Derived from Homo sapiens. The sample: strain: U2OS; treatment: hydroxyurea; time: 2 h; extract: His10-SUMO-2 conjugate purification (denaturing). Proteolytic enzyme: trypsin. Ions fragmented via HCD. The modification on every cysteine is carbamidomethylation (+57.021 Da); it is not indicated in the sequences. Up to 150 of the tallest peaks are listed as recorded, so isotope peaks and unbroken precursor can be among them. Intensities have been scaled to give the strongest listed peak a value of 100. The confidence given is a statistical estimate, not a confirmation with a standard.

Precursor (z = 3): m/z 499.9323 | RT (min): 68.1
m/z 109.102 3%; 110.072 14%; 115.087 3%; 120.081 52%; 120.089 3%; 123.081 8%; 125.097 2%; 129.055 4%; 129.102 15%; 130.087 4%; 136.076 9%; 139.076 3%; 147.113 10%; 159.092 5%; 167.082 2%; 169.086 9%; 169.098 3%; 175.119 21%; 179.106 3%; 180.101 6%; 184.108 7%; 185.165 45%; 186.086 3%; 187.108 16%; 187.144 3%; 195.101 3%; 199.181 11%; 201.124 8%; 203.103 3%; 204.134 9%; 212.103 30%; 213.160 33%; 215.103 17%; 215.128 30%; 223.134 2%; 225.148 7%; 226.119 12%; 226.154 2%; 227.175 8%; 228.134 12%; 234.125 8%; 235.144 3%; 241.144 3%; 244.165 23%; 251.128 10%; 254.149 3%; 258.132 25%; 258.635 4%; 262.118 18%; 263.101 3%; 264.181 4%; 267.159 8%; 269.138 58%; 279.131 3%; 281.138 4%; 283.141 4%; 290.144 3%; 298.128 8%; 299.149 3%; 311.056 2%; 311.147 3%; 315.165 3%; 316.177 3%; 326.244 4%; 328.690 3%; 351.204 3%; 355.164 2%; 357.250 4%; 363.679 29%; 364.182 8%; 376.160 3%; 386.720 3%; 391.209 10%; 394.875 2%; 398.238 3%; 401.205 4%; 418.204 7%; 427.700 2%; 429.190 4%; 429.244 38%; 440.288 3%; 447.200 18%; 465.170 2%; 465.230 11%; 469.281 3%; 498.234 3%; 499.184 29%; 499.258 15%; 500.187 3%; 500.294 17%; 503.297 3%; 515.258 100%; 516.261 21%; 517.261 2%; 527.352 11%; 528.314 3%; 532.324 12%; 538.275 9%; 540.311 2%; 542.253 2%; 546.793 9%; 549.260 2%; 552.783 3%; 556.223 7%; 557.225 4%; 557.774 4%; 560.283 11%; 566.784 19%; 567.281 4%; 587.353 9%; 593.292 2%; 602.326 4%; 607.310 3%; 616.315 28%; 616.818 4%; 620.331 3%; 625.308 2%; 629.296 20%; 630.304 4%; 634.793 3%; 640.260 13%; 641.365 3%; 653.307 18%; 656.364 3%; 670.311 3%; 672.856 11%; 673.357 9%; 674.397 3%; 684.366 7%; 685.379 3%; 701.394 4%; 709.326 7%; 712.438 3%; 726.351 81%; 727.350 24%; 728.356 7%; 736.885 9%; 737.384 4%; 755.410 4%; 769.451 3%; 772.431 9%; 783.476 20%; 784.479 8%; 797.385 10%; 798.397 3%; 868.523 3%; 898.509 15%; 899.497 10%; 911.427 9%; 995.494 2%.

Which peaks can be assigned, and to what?
y1	175.119
y2	290.144
y3	418.204
y4	515.258
y4^2+	258.132
y5	629.296
y6	726.351
y6^2+	363.679
y7	797.385
y8	911.427
b2	213.160
b3	326.244
b4	440.288
b5	587.353
b6	701.394
b7	772.431
y4-NH3	498.234
y6-NH3	709.326
y6-NH3^2+	355.164
y11-NH3^2+	634.793
b6-NH3	684.366
b7-NH3	755.410
a2	185.165
int(NAP)	283.141
int(NFN)	376.160
int(NFNA)	447.200
immonium F	120.081
y4^2+ M+1	258.635
y6^2+ M+1	364.182
y4 M+1	516.261
y4 M+2	517.261
y5 M+1	630.304
y6 M+1	727.350
y6 M+2	728.356

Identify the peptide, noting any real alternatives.
VLINFNAPNPQDR - 0.99
Looks chimeric with: RAYFDLQTHVIQVPQGK (4+), giving y1 147.113, y2 204.134, b3 391.209, y4 429.244, y5 528.314, b4 538.275, b5 653.307, y7 769.451, y8 868.523, b8 995.494